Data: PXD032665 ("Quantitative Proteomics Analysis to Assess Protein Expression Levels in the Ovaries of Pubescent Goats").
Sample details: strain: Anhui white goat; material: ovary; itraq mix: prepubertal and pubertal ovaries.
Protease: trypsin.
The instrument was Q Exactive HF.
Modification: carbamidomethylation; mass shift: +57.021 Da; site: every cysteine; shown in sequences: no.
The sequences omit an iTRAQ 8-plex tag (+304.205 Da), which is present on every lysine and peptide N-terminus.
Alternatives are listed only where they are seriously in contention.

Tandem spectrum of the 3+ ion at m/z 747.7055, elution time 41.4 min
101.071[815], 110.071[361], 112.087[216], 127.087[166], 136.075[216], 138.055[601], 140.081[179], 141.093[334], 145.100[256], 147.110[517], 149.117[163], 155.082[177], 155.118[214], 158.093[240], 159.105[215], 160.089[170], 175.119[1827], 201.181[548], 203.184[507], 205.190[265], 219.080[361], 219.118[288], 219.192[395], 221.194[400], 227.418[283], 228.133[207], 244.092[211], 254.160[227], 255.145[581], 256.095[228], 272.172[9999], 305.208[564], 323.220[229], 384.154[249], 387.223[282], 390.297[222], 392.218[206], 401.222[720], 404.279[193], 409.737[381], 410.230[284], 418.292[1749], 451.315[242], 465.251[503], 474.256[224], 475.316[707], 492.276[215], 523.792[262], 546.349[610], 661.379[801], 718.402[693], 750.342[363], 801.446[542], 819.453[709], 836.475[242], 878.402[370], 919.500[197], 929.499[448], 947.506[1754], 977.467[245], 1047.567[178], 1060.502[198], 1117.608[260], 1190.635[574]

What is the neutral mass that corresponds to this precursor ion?
In daltons, 2240.095, from (m/z − 1.00728) × 3.

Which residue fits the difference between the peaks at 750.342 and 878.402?
That is a gap of 128.060, so it matches glutamine (Q) (residue mass 128.059).

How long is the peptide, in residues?
A total of 18 residues.

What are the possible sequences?
IGADGTQVAM(ox)VQFTDDPR
Confidence: 0.99
Alternatives: none found

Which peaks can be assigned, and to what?
101.071 immonium Q; 112.087 immonium R-NH3; 158.093 y1-NH3; 175.119 y1; 219.080 int. AM(ox); 228.133 int. QV; 244.092 int. GAD; 254.160 y2-H2O; 255.145 y2-NH3; 272.172 y2; 390.297 a1; 418.292 b1; 475.316 b2; 546.349 b3; 661.379 b4; 718.402 b5; 750.342 y6; 801.446 b6-H2O; 819.453 b6; 878.402 y7; 929.499 b7-H2O; 947.506 b7; 977.467 y8; 1060.502 y9-CH4SO; 1117.608 b9

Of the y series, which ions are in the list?
y1, y2, y6, y7 and y8.